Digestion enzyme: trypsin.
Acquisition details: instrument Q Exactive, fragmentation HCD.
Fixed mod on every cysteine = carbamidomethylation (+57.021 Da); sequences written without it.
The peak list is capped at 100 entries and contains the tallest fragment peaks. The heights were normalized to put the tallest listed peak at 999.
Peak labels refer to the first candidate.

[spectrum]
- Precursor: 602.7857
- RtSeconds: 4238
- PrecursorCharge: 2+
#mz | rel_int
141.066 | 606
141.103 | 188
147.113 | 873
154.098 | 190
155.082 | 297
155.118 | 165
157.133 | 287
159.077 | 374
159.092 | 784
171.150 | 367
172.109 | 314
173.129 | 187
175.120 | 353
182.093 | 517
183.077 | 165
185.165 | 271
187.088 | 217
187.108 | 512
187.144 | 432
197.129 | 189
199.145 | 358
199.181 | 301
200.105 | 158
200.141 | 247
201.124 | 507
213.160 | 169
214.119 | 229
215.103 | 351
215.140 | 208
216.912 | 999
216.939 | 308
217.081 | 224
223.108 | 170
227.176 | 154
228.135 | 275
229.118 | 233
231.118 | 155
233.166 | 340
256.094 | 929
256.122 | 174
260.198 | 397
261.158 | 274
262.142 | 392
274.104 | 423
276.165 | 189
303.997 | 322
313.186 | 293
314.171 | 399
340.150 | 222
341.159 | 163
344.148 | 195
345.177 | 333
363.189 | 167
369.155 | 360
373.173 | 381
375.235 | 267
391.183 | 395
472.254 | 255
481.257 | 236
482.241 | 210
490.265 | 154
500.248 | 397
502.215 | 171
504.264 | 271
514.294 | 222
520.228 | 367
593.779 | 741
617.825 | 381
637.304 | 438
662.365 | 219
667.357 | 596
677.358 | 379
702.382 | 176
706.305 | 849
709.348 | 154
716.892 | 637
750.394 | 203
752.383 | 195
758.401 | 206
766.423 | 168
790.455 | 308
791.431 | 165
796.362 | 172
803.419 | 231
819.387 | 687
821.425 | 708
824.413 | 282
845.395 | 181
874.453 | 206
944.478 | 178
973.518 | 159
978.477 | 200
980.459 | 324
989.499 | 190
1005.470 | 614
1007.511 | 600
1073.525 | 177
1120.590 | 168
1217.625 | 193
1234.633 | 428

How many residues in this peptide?
9 residues long.

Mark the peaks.
147.113: y1, 706.305: y5, 159.092: Imm-W, 593.779: prec-H2O 2+, 819.387: y6, 1005.470: y7, 182.093: b2-H2O, 391.183: y3, 262.142: y2, 373.173: y3-H2O, 520.228: y4, 369.155: b3-NH3, 172.109: a2, 481.257: b4-H2O, 482.241: b4-NH3, 502.215: y4-H2O, 183.077: b2-NH3, 200.105: b2

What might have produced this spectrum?
QAWLWEEDK (confident, 99%)
Further peaks fit a co-eluting peptide: GTDVVVNLWALHHSEK, charge 3, m/z 602.32; its peaks: 159.077: b2, 274.104: b3, 363.189: y3, 500.248: y4, 637.304: y5, 750.394: y6, 821.425: y7, 1007.511: y8, 1120.590: y9, 1234.633: y10